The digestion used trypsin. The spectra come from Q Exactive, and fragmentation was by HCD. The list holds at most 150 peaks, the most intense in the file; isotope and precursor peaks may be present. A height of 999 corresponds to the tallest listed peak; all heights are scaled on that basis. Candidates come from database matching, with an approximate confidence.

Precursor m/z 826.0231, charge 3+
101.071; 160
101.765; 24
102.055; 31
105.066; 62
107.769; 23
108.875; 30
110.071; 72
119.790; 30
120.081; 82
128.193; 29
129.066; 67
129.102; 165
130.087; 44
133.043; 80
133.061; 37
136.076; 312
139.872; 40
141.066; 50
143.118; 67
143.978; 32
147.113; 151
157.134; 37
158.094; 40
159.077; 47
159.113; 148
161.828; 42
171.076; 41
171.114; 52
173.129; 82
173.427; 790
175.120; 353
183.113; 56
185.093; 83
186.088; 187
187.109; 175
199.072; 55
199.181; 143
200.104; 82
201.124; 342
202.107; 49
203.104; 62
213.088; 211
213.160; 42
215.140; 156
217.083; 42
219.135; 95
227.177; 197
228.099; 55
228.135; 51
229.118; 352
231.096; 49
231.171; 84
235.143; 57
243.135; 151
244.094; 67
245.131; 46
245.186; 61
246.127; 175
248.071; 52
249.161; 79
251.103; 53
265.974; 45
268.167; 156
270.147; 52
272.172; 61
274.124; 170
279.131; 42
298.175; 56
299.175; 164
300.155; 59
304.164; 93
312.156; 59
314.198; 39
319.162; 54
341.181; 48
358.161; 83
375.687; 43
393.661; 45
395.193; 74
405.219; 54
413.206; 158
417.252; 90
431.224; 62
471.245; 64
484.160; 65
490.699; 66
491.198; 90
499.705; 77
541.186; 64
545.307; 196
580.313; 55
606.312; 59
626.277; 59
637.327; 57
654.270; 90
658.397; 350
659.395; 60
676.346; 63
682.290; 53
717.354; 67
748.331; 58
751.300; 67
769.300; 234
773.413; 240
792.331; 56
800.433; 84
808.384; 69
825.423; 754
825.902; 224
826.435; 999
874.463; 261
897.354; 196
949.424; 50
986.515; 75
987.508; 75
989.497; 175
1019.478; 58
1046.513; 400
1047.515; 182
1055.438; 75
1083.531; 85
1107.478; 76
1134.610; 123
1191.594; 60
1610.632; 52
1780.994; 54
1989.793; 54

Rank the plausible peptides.
C[Carbamidomethyl]GEHGIDQTGQSC[Carbamidomethyl]GDTDLQLER
Probability: 99%

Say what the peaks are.
175.120 y1 +R
304.164 y2 +E
417.252 y3 +L
545.307 y4 +Q
658.397 y5 +L
773.413 y6 +D
874.463 y7 +T
989.497 y8 +D
1046.513 y9 +G
484.160 b4
541.186 b5 +G
654.270 b6 +I
769.300 b7 +D
897.354 b8 +Q
499.705 b9++ +T
1055.438 b10 +G
158.094 y1-NH3
751.300 b7-H2O
490.699 b9-H2O++
491.198 b9-NH3++
133.043 a1
626.277 a6
101.071 immonium Q
102.055 immonium E
110.071 immonium H
659.395 y5 M+1
1047.515 y9 M+1

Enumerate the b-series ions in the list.
b4, b5, b6, b7, b8, b9 and b10.